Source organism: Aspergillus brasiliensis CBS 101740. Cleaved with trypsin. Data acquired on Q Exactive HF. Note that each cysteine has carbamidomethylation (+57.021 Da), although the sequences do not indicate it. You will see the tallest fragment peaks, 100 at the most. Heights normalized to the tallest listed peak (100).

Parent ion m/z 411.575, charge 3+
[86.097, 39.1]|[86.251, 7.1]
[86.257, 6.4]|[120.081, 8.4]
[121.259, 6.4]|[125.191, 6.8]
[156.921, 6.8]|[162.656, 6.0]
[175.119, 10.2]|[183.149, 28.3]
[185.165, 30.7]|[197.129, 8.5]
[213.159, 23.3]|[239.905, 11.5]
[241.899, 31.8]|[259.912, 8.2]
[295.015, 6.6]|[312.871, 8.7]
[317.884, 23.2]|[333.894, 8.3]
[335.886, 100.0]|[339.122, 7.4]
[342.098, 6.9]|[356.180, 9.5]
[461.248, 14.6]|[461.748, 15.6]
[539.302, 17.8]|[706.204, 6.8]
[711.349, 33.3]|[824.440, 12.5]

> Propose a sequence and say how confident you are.
VLVPIGDHINR (confidence 99%)

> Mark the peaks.
| m/z | ion |
|---|---|
| 86.097 | Imm-L/I |
| 175.119 | y1 |
| 185.165 | a2 |
| 213.159 | b2 |
| 356.180 | y6++ |
| 461.248 | y8++ |
| 461.748 | y8++ isotope |
| 539.302 | y4 |
| 711.349 | y6 |
| 824.440 | y7 |

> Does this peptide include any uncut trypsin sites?
Missed cleavages: none.

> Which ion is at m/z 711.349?
Identity of m/z 711.349: y6 - the last 6 residues (GDHINR), charge 1+.